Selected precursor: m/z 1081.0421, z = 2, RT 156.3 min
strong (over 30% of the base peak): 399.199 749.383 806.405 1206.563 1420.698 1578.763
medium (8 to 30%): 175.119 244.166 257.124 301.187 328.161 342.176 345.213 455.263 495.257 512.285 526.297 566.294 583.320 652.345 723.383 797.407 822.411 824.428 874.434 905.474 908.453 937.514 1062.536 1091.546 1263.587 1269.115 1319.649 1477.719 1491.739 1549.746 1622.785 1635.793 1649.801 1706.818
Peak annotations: 244.166 is y2 +PK | 345.213 is y3 +T | 749.383 is y7 | 905.474 is y9 +GV | 1091.546 is y11 +AD | 1206.563 is y12 +D | 1319.649 is y13 +I | 1420.698 is y14 +T | 1491.739 is y15 +A | 1578.763 is y16 +S | 1649.801 is y17 +A | 257.124 is b3 +(+57.02)-GAA | 328.161 is b4 +A | 399.199 is b5 +A | 512.285 is b6 +L | 583.320 is b7 +A | 908.453 is y19-H2O++ | 652.345 is b8-H2O | 723.383 is b9-H2O | 824.428 is b10-H2O | 937.514 is b11-H2O | 1635.793 is b19-H2O
Ranking:
  (+57.02)-GAAAALASATIDADGVPSGYTPK (low, 55%)
Observed mass: 2160.070 Da

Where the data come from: Sample details: organism: Synechococcus; treatment: cyanophage infection. Peptides were generated by digestion with trypsin. The instrument was Q Exactive, and the fragmentation method was HCD.